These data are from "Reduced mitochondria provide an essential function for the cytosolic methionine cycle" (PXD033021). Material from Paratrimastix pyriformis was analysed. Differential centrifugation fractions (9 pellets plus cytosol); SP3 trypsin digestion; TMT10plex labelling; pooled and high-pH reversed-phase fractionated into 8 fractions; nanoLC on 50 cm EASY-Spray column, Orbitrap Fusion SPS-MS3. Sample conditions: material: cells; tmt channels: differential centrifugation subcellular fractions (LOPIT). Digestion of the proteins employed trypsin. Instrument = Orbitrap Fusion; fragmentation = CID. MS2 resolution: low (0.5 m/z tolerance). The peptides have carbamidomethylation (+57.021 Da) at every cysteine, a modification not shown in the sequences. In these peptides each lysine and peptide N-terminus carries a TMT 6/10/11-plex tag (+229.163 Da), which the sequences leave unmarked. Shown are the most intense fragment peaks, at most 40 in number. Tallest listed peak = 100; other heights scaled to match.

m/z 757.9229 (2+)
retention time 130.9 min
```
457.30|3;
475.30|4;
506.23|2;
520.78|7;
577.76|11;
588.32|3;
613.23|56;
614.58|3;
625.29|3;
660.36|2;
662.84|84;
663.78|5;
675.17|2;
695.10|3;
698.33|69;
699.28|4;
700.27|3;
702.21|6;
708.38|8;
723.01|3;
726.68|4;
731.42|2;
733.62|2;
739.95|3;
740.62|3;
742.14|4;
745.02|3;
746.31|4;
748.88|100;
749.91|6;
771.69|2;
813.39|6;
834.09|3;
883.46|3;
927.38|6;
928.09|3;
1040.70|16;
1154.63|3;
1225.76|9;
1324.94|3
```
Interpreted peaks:
* 475.30 = y6
* 588.32 = y7 +I
* 702.21 = y8 +N
* 813.39 = b7
* 927.38 = b8 +N
* 1040.70 = b9 +I
* 1154.63 = b11 +GG
* 1225.76 = b12 +A
* 457.30 = y6-18
* 748.88 = prec-18^2
Interpretation: GAGGDLLNIGGAVAT
Confidence: 99%
PTMs: only the fixed ones
Formula: C62[13C]4H112N17[15N]O22
Theoretical neutral mass: 1513.8303 Da
Error: +0.6 ppm
Share of listed intensity explained: 33%
Source protein: Adaptor protein complex 4 (AP-4) (PAPYR_6180, A0ABQ8UIF9)
Position in protein: 648-662
Taxon: Paratrimastix pyriformis
Specificity: one end was not made by the enzyme